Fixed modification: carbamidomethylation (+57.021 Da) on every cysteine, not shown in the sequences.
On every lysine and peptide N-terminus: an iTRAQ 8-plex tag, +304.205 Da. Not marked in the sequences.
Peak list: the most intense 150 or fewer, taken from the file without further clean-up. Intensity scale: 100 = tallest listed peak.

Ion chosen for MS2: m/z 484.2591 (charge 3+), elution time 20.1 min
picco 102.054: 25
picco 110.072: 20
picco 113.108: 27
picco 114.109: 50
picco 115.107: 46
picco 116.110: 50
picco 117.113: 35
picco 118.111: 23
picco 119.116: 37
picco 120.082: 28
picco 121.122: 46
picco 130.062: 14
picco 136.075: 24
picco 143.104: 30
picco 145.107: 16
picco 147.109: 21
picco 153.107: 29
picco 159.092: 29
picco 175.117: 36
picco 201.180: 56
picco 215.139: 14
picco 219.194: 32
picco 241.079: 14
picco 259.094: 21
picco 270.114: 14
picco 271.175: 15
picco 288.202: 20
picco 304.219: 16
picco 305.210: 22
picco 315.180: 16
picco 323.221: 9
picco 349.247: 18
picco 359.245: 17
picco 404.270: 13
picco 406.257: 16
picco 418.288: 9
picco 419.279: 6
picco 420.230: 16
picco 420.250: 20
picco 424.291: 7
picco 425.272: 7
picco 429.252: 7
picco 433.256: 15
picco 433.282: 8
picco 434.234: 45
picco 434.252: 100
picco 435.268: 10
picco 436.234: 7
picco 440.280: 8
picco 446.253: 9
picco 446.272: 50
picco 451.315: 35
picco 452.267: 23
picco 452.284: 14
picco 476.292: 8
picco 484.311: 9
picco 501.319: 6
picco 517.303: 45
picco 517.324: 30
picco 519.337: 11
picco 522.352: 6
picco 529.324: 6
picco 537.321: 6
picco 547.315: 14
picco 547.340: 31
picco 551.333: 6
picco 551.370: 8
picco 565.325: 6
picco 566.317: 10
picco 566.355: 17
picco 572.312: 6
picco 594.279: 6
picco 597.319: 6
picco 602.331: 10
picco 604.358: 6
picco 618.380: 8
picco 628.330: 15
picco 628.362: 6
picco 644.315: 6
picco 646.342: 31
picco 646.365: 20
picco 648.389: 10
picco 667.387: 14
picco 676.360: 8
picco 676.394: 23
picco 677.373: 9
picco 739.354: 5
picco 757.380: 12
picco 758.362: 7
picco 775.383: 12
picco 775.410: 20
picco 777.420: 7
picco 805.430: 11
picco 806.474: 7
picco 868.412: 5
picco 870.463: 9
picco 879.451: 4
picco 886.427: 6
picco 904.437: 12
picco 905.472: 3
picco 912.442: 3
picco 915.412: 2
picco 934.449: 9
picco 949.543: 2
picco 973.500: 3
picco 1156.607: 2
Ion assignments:
175.117	y1 +R
288.202	y2 +L
359.245	y3 +A
446.272	y4 +S
517.303	y5 +A
646.342	y6 +E
775.383	y7 +E
904.437	y8 +E
434.252	b1 +E
547.340	b2 +I
676.394	b3 +E
805.430	b4 +E
934.449	b5 +E
271.175	y2-NH3
429.252	y4-NH3
628.330	y6-H2O
757.380	y7-H2O
758.362	y7-NH3
886.427	y8-H2O
529.324	b2-H2O
406.257	a1
519.337	a2
648.389	a3
777.420	a4
102.054	Imm-E
305.210	tag ion
113.108	reporter
114.109	reporter
115.107	reporter
116.110	reporter
117.113	reporter
118.111	reporter
119.116	reporter
121.122	reporter
Best hit: EIEEEASALR [high]
Mods: only the fixed ones | Theoretical neutral mass: 1449.7618 Da | Bond coverage: 9 of 9 | Neutral mass: 1449.755 Da

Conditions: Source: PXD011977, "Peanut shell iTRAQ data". Biological source: Arachis hypogaea. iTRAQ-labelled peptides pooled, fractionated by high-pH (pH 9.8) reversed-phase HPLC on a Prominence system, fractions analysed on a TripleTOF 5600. Sample conditions: run type: fraction series; material: shell; extract: high-pH reversed-phase peptide fraction; itraq channels: mixed treatment conditions. The enzyme used for digestion was trypsin. The mass spectrometer used for acquisition was TripleTOF 5600.